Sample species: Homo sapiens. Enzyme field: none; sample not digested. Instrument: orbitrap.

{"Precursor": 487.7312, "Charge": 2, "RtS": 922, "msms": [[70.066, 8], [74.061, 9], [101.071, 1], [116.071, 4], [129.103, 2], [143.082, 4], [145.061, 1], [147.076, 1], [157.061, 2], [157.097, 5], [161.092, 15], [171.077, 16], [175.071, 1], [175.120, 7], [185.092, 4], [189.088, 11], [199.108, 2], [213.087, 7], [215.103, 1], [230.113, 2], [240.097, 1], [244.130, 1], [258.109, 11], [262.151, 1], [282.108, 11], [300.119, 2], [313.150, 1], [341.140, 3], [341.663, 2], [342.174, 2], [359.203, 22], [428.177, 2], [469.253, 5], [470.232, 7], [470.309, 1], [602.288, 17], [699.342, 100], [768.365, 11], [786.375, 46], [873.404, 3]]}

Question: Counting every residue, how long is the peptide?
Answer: It has 9 residues.

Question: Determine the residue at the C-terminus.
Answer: It is arginine (R).

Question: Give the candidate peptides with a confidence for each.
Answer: TSSPDQPSR (very strong, 99%)

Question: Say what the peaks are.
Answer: immonium P (70.066), a1 (74.061), immonium Q (101.071), internal-SS-CO (147.076), internal-SS-H2O (157.061), internal-SP-CO (157.097), a2 (161.092), b2-H2O (171.077), internal-SS (175.071), y1 (175.120), internal-SP (185.092), b2 (189.088), internal-PD (213.087), b3-H2O (258.109), y2 (262.151), internal-SPD-H2O (282.108), internal-SPD (300.119), internal-QPS (313.150), y6-NH3(2+) (341.663), y3-NH3 (342.174), y3 (359.203), internal-SPDQ (428.177), y4-H2O (469.253), y4-NH3 (470.232), y5 (602.288), y6 (699.342), y7-H2O (768.365), y7 (786.375), y8 (873.404)

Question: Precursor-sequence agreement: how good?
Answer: The deviation from the calculated m/z of 487.7305 is +1.4 ppm.